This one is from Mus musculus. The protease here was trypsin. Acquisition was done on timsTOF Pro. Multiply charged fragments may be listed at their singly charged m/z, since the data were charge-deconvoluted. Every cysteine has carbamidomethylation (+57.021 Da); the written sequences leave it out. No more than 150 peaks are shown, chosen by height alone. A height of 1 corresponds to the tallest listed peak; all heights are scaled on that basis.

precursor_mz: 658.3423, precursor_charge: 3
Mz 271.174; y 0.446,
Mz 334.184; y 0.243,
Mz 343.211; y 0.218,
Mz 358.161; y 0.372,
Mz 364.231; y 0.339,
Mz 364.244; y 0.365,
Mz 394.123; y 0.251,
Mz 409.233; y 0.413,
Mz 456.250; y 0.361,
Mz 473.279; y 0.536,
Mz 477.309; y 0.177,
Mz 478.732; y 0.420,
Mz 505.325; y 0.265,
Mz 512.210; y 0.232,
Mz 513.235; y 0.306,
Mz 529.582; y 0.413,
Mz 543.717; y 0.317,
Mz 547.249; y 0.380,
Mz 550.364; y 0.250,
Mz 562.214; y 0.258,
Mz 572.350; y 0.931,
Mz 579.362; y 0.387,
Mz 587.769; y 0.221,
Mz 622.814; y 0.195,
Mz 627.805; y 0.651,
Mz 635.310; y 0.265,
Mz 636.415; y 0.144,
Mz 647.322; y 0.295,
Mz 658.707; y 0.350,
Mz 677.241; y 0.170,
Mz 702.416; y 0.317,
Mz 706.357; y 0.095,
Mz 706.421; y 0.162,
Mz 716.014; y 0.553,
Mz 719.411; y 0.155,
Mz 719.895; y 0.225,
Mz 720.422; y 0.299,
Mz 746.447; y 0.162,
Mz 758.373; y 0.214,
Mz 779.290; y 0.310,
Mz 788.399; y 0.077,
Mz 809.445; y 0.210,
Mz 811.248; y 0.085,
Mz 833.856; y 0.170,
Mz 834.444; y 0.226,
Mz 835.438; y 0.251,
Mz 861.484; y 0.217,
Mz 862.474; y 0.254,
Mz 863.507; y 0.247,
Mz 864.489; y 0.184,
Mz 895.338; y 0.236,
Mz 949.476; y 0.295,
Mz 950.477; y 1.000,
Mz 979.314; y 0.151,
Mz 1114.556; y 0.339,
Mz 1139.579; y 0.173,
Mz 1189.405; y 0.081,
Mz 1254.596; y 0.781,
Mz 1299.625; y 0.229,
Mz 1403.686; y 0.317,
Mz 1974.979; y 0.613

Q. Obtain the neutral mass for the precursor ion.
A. 1972.005 Da, obtained as 3 × (m/z − 1.00728).

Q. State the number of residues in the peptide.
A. Residues: 17.

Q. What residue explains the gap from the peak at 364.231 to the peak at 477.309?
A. Observed 113.078, residue mass 113.084, matched to leucine or isoleucine (L/I).

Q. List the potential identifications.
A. LIHLTPADYDDFVNAIR
Posterior probability: 99%
Alternative assignments: nothing close

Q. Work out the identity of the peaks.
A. [(572.350, "y(5)"), (1254.596, "b(11)"), (627.805, "b(11)(2+)"), (473.279, "y(4)"), (271.174, "y(2)-17"), (456.250, "y(4)-17"), (364.231, "b(3)"), (949.476, "y(8)"), (562.214, "PADYD internal"), (394.123, "DYD internal"), (834.444, "y(7)"), (861.484, "b(8)"), (477.309, "b(4)"), (1139.579, "b(10)"), (677.241, "PADYDD internal"), (746.447, "b(7)"), (719.411, "y(6)")]

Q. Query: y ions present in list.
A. y4, y5, y6, y7 and y8.

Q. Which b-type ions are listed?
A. b3, b4, b7, b8, b10 and b11.